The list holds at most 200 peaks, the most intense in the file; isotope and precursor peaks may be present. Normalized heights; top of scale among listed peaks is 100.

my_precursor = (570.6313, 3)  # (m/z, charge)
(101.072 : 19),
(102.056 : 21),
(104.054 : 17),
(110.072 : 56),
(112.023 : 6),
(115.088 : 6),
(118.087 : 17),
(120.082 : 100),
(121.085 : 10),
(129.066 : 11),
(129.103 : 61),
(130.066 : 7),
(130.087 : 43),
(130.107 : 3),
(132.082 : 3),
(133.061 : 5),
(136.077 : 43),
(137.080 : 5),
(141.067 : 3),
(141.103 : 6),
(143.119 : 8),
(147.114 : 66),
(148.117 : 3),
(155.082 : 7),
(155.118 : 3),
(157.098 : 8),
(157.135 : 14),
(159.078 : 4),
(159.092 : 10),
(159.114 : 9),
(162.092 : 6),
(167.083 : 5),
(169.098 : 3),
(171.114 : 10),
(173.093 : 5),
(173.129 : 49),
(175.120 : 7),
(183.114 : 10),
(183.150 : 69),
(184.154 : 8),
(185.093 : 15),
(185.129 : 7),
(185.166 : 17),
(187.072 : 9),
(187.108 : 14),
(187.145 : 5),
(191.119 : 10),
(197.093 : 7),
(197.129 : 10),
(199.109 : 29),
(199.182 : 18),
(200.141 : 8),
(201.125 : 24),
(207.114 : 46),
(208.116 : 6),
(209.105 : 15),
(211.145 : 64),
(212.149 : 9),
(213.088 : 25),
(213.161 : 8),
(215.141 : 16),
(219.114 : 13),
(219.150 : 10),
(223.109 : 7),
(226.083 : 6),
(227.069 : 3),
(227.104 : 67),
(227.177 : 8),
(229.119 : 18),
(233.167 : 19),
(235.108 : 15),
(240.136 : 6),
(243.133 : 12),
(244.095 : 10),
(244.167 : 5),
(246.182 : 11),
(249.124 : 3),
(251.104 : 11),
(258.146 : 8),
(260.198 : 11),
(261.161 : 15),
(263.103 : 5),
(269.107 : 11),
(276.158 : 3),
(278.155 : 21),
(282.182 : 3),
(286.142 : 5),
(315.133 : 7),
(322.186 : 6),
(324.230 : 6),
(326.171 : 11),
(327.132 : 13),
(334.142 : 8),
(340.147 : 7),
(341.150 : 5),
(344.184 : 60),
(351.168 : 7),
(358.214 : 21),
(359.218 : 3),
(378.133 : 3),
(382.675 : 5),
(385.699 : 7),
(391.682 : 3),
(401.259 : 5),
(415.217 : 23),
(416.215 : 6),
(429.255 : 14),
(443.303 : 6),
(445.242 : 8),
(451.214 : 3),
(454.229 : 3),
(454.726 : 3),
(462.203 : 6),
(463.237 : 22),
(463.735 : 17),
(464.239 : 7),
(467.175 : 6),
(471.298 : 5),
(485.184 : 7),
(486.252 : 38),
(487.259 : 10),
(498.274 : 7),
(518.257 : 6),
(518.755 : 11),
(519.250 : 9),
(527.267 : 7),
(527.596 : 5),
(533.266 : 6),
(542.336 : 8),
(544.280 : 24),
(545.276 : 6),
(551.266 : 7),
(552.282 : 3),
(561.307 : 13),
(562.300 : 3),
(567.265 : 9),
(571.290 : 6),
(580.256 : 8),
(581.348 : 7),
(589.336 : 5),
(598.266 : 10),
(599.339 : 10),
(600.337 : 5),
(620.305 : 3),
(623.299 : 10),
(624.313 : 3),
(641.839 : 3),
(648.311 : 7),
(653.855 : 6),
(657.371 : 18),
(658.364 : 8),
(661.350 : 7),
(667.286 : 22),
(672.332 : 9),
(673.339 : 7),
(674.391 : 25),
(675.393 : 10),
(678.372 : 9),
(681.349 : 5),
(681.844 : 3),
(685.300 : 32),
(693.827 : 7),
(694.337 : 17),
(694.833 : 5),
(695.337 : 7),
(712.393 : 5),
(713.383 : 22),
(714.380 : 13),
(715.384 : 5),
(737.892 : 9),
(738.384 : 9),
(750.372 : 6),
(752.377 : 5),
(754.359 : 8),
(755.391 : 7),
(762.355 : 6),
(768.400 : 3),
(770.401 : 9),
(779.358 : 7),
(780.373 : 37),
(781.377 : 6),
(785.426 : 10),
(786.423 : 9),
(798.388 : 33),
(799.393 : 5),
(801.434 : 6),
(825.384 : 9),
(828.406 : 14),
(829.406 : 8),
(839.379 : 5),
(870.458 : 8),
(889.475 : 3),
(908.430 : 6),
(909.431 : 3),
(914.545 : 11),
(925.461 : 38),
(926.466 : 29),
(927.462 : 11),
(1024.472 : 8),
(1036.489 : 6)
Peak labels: y1 at 147.114, y2 at 278.155, y3 at 415.217, y4 at 486.252, y5 at 599.339, y6 at 713.383, y7 at 828.406, y8 at 925.461, y8++ at 463.237, y9++ at 527.267, y11++ at 620.305, y12++ at 693.827, y13++ at 750.372, b2 at 211.145, b3 at 324.230, b4 at 471.298, b5 at 542.336, b6 at 657.371, b7 at 785.426, y1-H2O at 129.103, y1-NH3 at 130.087, y8-NH3 at 908.430, y8-H2O++ at 454.229, y9-NH3 at 1036.489, y9-H2O++ at 518.257, y9-NH3++ at 518.755, b7-NH3 at 768.400, a2 at 183.150, a4 at 443.303, int(ADQ) at 315.133, int(PDN) at 327.132, int(FAD) at 334.142, int(AHM) at 340.147, int(DQP) at 341.150, int(PLF) at 358.214, int(PLFA) at 429.255, int(FADQ) at 462.203, int(PLFAD) at 544.280, int(PDNIAH) at 648.311, Imm-Q at 101.072, Imm-M at 104.054, Imm-H at 110.072, Imm-F at 120.082, Imm-F isotope at 121.085, y1-H2O isotope at 130.107, y1 isotope at 148.117, a2 isotope at 184.154, b2 isotope at 212.149, int(PLF) isotope at 359.218, y8-H2O++ isotope at 454.726, y8++ isotope at 463.735, y8++ 2nd isotope at 464.239, y4 isotope at 487.259, y5 isotope at 600.337, y6 isotope at 714.380, y6 2nd isotope at 715.384, b7 isotope at 786.423, y7 isotope at 829.406, y8-NH3 isotope at 909.431, y8 isotope at 926.466, y8 2nd isotope at 927.462
Peptide: IPLFADQPDNIAHMK - 99%
Mods: none; Formula: C77H120N20O22S; Calculated mass: 1708.8607 Da; Error: +6.7 ppm; Intensity explained: 42%; Backbone bonds with an ion: 13 of 14; Protein's organism: Homo sapiens; Order not shown by the fragments: I1-P2

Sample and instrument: The biological source of the sample is Homo sapiens. Sample details: method: Q Exactive, LC-MS/MS. The technique used to fragment the peptides was HCD.